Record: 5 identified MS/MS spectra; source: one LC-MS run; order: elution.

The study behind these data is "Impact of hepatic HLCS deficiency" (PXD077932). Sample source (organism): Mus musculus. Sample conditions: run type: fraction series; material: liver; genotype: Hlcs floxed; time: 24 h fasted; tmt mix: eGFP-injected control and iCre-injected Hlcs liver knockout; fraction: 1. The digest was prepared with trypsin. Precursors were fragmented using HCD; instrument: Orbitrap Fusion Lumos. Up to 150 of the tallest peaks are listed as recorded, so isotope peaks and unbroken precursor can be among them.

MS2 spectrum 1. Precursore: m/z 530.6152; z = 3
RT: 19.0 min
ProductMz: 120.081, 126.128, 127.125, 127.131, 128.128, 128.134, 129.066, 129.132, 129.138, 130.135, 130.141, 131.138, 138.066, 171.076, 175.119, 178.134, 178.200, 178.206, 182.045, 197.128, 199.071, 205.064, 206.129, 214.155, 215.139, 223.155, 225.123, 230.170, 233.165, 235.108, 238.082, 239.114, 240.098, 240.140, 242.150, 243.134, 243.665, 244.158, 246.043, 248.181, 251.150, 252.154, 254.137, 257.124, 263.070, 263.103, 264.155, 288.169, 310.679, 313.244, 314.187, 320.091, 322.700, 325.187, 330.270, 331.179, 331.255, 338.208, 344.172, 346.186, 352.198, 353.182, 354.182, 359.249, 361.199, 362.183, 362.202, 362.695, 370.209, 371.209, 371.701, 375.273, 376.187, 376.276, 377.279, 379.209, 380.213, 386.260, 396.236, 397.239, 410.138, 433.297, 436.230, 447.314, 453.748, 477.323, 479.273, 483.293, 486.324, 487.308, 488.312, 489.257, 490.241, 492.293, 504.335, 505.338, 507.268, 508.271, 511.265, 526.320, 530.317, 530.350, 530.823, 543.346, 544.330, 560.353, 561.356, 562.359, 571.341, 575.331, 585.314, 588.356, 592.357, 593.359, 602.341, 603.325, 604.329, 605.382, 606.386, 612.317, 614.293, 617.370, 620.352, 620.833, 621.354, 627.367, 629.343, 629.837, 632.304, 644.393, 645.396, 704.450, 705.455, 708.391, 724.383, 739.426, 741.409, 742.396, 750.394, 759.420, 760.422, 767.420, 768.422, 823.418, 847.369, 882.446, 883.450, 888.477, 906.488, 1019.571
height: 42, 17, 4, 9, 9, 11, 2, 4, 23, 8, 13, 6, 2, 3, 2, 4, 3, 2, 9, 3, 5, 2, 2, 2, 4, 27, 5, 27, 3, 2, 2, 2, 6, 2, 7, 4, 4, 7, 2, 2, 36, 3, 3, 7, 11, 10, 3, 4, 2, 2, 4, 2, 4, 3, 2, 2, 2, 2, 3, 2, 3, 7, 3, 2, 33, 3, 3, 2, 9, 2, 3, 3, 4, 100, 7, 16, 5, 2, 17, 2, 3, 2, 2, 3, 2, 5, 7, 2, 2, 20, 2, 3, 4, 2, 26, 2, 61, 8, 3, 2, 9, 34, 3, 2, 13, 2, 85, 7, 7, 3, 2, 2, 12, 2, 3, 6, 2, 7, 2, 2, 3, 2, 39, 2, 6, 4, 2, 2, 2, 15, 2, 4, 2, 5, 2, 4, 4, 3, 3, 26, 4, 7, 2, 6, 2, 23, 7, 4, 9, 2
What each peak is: {"376.276": "y1", "504.335": "y2", "561.356": "y3", "708.391": "y4", "823.418": "y5", "251.150": "b2", "379.209": "b3", "507.268": "b4", "254.137": "b4^2+", "620.352": "b5", "310.679": "b5^2+", "767.420": "b6", "882.446": "b7", "359.249": "y1-NH3", "486.324": "y2-H2O", "487.308": "y2-NH3", "244.158": "y2-NH3^2+", "543.346": "y3-H2O", "544.330": "y3-NH3", "644.393": "y4-CH4SO", "346.186": "y4-NH3^2+", "759.420": "y5-CH4SO", "906.488": "y6-CH4SO", "1019.571": "y7-CH4SO", "361.199": "b3-H2O", "362.183": "b3-NH3", "489.257": "b4-H2O", "490.241": "b4-NH3", "602.341": "b5-H2O", "603.325": "b5-NH3", "750.394": "b6-NH3", "223.155": "a2", "479.273": "a4", "592.357": "a5", "739.426": "a6", "205.064": "internal M(ox)G", "214.155": "internal LQ-CO", "235.108": "internal FD-CO", "242.150": "internal LQ", "257.124": "internal QQ", "263.070": "internal DM(ox)", "263.103": "internal FD", "320.091": "internal DM(ox)G", "370.209": "internal LQQ", "376.187": "internal LFD", "410.138": "internal FDM(ox)", "483.293": "internal LQQL", "120.081": "F immonium", "230.170": "cleaved tag", "126.128": "reporter", "127.125": "reporter", "127.131": "reporter", "128.128": "reporter", "128.134": "reporter", "129.132": "reporter", "129.138": "reporter", "130.135": "reporter", "130.141": "reporter", "131.138": "reporter", "252.154": "b2 M+1", "362.202": "b3-H2O M+1", "371.209": "internal LQQ M+1", "377.279": "y1 M+1", "380.213": "b3 M+1", "488.312": "y2-NH3 M+1", "505.338": "y2 M+1", "508.271": "b4 M+1", "562.359": "y3 M+1", "593.359": "a5 M+1", "604.329": "b5-NH3 M+1", "621.354": "b5 M+1", "645.396": "y4-CH4SO M+1", "760.422": "y5-CH4SO M+1", "768.422": "b6 M+1", "883.450": "b7 M+1"}
Peptide: HLQQLFDM(ox)GQK(tmt)
Probability: 0.99
Alternatives: none
Molecular formula: C67[13C]4H113N18[15N]O20S | Measured neutral mass: 1588.824 Da

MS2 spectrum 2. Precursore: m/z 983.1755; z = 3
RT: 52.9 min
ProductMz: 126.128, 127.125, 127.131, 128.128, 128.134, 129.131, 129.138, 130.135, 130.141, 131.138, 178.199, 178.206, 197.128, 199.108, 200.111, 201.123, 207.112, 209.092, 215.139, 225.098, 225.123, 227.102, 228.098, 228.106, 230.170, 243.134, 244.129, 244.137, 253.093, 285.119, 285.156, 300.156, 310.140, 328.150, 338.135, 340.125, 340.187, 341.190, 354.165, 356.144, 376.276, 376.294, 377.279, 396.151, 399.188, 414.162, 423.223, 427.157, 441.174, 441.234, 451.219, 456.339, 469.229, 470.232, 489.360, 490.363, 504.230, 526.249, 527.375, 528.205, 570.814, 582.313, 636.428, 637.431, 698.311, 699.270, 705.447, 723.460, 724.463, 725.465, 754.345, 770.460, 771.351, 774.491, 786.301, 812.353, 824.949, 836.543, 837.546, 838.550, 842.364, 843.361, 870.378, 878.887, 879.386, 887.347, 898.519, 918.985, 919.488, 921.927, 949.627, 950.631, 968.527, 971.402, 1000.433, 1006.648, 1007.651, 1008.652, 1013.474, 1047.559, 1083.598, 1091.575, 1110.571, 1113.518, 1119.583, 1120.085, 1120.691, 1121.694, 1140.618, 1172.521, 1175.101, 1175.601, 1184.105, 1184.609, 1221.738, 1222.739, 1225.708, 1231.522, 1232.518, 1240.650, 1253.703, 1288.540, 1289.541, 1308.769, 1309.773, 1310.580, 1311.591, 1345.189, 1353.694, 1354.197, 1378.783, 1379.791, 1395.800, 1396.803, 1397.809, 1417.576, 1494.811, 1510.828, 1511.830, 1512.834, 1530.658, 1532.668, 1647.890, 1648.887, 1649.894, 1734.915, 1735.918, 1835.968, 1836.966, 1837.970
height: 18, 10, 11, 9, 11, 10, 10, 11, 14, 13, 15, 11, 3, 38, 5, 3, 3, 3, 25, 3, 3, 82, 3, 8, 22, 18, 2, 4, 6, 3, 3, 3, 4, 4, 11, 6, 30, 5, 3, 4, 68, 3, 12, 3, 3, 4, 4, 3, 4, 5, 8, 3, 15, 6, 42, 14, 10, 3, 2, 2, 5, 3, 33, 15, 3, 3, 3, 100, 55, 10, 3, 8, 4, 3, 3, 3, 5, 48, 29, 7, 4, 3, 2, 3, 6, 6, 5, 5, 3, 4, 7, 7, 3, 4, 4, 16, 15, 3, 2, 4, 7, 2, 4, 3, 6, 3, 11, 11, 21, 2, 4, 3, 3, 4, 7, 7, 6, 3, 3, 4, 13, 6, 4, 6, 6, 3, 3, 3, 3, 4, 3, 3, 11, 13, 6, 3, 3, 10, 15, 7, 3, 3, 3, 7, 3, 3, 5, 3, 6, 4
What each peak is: {"376.276": "y1", "489.360": "y2", "636.428": "y3", "723.460": "y4", "836.543": "y5", "949.627": "y6", "1006.648": "y7", "1120.691": "y8", "1221.738": "y9", "1308.769": "y10", "1395.800": "y11", "1510.828": "y12", "1647.890": "y13", "1734.915": "y14", "1835.968": "y15", "243.134": "b2", "340.187": "b3", "469.229": "b4", "582.313": "b5", "1013.474": "b10", "705.447": "y4-H2O", "1378.783": "y11-NH3", "1110.571": "y20-NH3^2+", "1175.101": "y21-NH3^2+", "225.123": "b2-H2O", "451.219": "b4-H2O", "215.139": "a2", "441.234": "a4", "199.108": "internal EP-CO", "201.123": "internal VT", "209.092": "internal EP-H2O", "225.098": "internal SH", "227.102": "internal EP", "253.093": "internal HD", "285.156": "internal NGL", "300.156": "internal LEG", "338.135": "internal EPE-H2O", "340.125": "internal SHD", "356.144": "internal EPE", "427.157": "internal SHDS", "441.174": "internal TSHD", "526.249": "internal PELEG", "230.170": "cleaved tag", "126.128": "reporter", "127.125": "reporter", "127.131": "reporter", "128.128": "reporter", "128.134": "reporter", "129.131": "reporter", "129.138": "reporter", "130.135": "reporter", "130.141": "reporter", "131.138": "reporter", "200.111": "internal EP-CO M+1", "228.106": "internal EP M+1", "244.137": "b2 M+1", "341.190": "b3 M+1", "377.279": "y1 M+1", "470.232": "b4 M+1", "490.363": "y2 M+1", "637.431": "y3 M+1", "724.463": "y4 M+1", "725.465": "y4 M+2", "837.546": "y5 M+1", "838.550": "y5 M+2", "950.631": "y6 M+1", "1007.651": "y7 M+1", "1008.652": "y7 M+2", "1121.694": "y8 M+1", "1175.601": "y21-NH3^2+ M+1", "1222.739": "y9 M+1", "1309.773": "y10 M+1", "1379.791": "y11-NH3 M+1", "1396.803": "y11 M+1", "1397.809": "y11 M+2", "1511.830": "y12 M+1", "1512.834": "y12 M+2", "1735.918": "y14 M+1", "1836.966": "y15 M+1", "1837.970": "y15 M+2"}
Peptide: IEPELEGSSAVTSHDSSTNGLISFIK(tmt)
Probability: 0.99
Alternatives: none
Molecular formula: C125[13C]4H208N31[15N]O46 | Measured neutral mass: 2946.505 Da

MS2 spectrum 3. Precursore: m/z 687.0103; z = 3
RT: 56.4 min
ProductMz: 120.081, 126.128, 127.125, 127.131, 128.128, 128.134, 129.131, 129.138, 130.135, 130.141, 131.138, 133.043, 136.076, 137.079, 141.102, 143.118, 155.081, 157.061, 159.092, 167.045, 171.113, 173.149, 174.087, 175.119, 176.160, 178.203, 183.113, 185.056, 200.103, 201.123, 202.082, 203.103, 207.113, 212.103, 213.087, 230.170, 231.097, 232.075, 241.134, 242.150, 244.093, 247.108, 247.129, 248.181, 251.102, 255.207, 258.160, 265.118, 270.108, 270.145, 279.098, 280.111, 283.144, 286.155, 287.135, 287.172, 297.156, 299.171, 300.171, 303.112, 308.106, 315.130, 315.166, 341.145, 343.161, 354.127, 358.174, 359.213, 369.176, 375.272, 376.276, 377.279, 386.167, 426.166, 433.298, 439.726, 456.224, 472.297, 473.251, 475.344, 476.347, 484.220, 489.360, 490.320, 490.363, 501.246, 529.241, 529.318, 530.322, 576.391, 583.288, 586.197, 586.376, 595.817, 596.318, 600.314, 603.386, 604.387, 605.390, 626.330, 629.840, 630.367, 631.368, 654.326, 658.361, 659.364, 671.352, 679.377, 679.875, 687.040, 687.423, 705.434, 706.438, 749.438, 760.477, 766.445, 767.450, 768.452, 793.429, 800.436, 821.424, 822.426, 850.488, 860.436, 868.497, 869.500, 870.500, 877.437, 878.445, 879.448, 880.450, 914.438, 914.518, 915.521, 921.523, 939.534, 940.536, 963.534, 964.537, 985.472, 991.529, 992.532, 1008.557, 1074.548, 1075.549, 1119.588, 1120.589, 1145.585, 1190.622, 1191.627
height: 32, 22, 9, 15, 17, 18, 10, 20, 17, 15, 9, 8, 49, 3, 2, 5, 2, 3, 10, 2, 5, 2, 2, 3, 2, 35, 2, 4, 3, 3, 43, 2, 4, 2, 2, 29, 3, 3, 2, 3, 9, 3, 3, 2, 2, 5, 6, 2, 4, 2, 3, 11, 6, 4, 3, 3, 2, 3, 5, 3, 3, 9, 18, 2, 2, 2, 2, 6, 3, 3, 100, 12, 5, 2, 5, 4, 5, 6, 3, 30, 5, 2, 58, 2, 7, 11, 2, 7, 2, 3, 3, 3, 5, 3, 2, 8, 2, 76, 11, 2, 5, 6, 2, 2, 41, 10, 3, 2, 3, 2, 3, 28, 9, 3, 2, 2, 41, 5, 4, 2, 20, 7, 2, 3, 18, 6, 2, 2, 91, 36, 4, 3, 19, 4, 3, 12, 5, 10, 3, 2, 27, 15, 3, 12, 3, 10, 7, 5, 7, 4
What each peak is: {"376.276": "y1", "489.360": "y2", "604.387": "y3", "767.450": "y4", "914.518": "y5", "1074.548": "y6", "1145.585": "y7", "202.082": "b2", "315.166": "b3", "501.246": "b4", "600.314": "b5", "671.352": "b6", "914.438": "b9", "985.472": "b10", "586.376": "y3-H2O", "749.438": "y4-H2O", "185.056": "b2-NH3", "297.156": "b3-H2O", "484.220": "b4-NH3", "583.288": "b5-NH3", "654.326": "b6-NH3", "174.087": "a2", "287.172": "a3", "473.251": "a4", "143.118": "internal VA-CO", "171.113": "internal VA", "232.075": "internal AC(cam)", "244.093": "internal AGD", "251.102": "internal YD-CO", "258.160": "internal WV-CO", "279.098": "internal YD", "280.111": "internal C(cam)F-CO", "286.155": "internal WV", "300.171": "internal IW", "303.112": "internal AAC(cam)", "308.106": "internal C(cam)F", "315.130": "internal AGDA", "343.161": "internal VAGD", "426.166": "internal FYD", "586.197": "internal C(cam)FYD", "120.081": "F immonium", "133.043": "C(cam) immonium", "136.076": "Y immonium", "159.092": "W immonium", "230.170": "cleaved tag", "126.128": "reporter", "127.125": "reporter", "127.131": "reporter", "128.128": "reporter", "128.134": "reporter", "129.131": "reporter", "129.138": "reporter", "130.135": "reporter", "130.141": "reporter", "131.138": "reporter", "137.079": "Y immonium M+1", "377.279": "y1 M+1", "490.363": "y2 M+1", "605.390": "y3 M+1", "768.452": "y4 M+1", "915.521": "y5 M+1", "1075.549": "y6 M+1"}
Peptide: SNIWVAGDAAC(cam)FYDIK(tmt)
Probability: 0.99
Alternatives: none
Molecular formula: C91[13C]4H140N21[15N]O27S | Measured neutral mass: 2058.009 Da

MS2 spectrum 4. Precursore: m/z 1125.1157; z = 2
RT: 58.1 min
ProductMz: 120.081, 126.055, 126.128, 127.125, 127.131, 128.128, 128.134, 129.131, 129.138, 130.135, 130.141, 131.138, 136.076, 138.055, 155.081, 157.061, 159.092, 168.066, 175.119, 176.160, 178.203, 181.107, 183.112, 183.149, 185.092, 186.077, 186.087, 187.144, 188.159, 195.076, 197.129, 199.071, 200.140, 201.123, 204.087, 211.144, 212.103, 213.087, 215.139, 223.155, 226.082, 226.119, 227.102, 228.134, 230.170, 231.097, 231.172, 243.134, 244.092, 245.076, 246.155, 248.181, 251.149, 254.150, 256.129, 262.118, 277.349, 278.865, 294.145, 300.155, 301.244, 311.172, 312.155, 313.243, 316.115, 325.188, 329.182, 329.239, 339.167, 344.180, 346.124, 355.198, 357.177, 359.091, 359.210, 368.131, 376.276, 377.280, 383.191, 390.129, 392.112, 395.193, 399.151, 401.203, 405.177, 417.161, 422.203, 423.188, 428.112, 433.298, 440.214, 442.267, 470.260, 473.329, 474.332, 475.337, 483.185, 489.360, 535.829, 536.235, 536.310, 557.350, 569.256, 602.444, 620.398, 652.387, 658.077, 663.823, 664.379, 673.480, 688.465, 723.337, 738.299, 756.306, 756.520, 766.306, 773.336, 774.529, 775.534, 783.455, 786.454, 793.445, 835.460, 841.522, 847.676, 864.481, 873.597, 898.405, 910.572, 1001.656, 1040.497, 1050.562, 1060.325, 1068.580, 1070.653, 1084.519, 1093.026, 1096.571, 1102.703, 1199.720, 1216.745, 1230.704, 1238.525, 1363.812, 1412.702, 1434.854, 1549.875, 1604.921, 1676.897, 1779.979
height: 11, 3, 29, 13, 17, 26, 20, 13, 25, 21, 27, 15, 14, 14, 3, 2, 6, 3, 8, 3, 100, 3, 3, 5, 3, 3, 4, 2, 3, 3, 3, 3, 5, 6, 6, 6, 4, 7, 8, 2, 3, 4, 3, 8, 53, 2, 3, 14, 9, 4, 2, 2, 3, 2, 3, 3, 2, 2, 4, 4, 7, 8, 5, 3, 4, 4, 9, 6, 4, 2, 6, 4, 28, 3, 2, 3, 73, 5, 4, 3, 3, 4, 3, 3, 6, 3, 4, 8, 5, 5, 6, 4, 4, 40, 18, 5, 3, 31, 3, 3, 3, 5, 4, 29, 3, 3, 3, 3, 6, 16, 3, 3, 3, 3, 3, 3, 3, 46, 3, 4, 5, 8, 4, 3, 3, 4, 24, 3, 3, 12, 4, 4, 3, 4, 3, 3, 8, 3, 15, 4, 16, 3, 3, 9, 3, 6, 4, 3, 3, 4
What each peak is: {"376.276": "y1", "489.360": "y2", "602.444": "y3", "673.480": "y4", "774.529": "y5", "873.597": "y6", "1001.656": "y7", "1102.703": "y8", "1216.745": "y9", "1363.812": "y10", "1434.854": "y11", "1549.875": "y12", "1779.979": "y14", "1068.580": "y17^2+", "243.134": "b2", "357.177": "b3", "470.260": "b4", "756.520": "y5-H2O", "1199.720": "y9-NH3", "339.167": "b3-H2O", "215.139": "a2", "329.182": "a3", "442.267": "a4", "183.112": "internal VT-H2O", "200.140": "internal NL-CO", "201.123": "internal VT", "213.087": "internal TE-H2O", "226.082": "internal EN-H2O", "228.134": "internal NL", "231.097": "internal TE", "244.092": "internal EN", "245.076": "internal ED", "262.118": "internal FN", "316.115": "internal EDA", "344.180": "internal LTE", "346.124": "internal TED", "417.161": "internal TEDA", "120.081": "F immonium", "230.170": "cleaved tag", "126.128": "reporter", "127.125": "reporter", "127.131": "reporter", "128.128": "reporter", "128.134": "reporter", "129.131": "reporter", "129.138": "reporter", "130.135": "reporter", "130.141": "reporter", "131.138": "reporter", "231.172": "cleaved tag M+1", "377.280": "y1 M+1", "775.534": "y5 M+1"}
Peptide: IENLTEDAFNTQVTALIK(tmt)
Probability: 0.99
Alternatives: none
Molecular formula: C97[13C]4H166N23[15N]O33 | Measured neutral mass: 2248.217 Da

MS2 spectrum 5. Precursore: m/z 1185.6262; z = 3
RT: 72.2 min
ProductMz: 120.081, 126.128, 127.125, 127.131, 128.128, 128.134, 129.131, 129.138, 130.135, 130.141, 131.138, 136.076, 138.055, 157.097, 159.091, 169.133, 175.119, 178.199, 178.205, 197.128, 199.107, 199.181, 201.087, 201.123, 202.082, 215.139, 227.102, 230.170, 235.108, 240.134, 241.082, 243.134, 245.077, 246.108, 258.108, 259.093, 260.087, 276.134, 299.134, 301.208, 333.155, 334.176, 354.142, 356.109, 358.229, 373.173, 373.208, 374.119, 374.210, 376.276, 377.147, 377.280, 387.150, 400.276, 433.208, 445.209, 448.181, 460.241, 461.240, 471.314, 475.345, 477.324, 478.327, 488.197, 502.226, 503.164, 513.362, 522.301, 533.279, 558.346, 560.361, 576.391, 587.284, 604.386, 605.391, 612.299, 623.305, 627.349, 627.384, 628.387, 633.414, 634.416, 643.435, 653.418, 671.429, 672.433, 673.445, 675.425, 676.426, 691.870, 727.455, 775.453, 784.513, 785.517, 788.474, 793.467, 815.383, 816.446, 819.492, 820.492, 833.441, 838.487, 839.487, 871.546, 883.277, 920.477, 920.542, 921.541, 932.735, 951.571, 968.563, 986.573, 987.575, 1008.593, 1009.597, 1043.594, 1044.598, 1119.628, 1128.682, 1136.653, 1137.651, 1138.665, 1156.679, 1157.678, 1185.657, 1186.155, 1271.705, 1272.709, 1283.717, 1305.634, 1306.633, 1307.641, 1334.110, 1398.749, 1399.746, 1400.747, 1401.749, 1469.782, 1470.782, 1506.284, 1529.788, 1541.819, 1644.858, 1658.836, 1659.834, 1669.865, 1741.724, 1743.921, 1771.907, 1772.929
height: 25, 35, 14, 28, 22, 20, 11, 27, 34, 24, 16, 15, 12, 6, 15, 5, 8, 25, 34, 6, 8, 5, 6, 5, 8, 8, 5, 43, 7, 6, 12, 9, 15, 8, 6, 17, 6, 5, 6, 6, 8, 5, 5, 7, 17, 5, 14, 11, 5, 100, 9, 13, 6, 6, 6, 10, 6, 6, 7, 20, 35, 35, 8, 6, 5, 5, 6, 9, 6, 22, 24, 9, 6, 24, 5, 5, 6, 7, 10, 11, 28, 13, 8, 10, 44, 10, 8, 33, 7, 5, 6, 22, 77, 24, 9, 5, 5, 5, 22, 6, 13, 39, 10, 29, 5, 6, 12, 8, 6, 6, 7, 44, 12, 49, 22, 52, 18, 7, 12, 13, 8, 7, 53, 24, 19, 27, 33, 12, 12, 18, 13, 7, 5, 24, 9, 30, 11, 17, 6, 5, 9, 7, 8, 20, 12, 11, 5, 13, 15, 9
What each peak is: {"376.276": "y1", "475.345": "y2", "604.386": "y3", "675.425": "y4", "838.487": "y5", "951.571": "y6", "1008.593": "y7", "1136.653": "y8", "1283.717": "y9", "1398.749": "y10", "1469.782": "y11", "1669.865": "y13", "358.229": "b1", "471.314": "b2", "558.346": "b3", "671.429": "b4", "784.513": "b5", "871.546": "b6", "986.573": "b7", "1043.594": "b8", "1156.679": "b9", "1271.705": "b10", "1400.747": "b11", "1529.788": "b12", "1658.836": "b13", "1771.907": "b14", "1119.628": "y8-NH3", "653.418": "b4-H2O", "968.563": "b7-H2O", "643.435": "a4", "1128.682": "a9", "1743.921": "a14", "201.087": "internal EA", "201.123": "internal LS", "215.139": "internal EL-CO", "235.108": "internal YA", "241.082": "internal EE-H2O", "243.134": "internal EL", "245.077": "internal DE", "258.108": "internal AAD", "259.093": "internal EE", "260.087": "internal SDG", "276.134": "internal FQ", "333.155": "internal FQG", "334.176": "internal GLY", "356.109": "internal DEE-H2O", "373.173": "internal LSDG", "374.119": "internal DEE", "387.150": "internal EAAD", "448.181": "internal DFQG", "503.164": "internal DEEE", "120.081": "F immonium", "136.076": "Y immonium", "230.170": "cleaved tag", "126.128": "reporter", "127.125": "reporter", "127.131": "reporter", "128.128": "reporter", "128.134": "reporter", "129.131": "reporter", "129.138": "reporter", "130.135": "reporter", "130.141": "reporter", "131.138": "reporter", "377.280": "y1 M+1", "605.391": "y3 M+1", "672.433": "b4 M+1", "676.426": "y4 M+1", "785.517": "b5 M+1", "839.487": "y5 M+1", "987.575": "b7 M+1", "1009.597": "y7 M+1", "1044.598": "b8 M+1", "1137.651": "y8 M+1", "1157.678": "b9 M+1", "1272.709": "b10 M+1", "1399.746": "y10 M+1", "1401.749": "b11 M+1", "1470.782": "y11 M+1", "1659.834": "b13 M+1"}
Peptide: (tmt)-QLSLLSDGIDEEELIEAADFQGLYAEVK(tmt) at M+1
Probability: 0.99
Alternatives: none
Molecular formula: C153[13C]8H255N33[15N]2O54 | Measured neutral mass: 3553.857 Da (M+1 peak)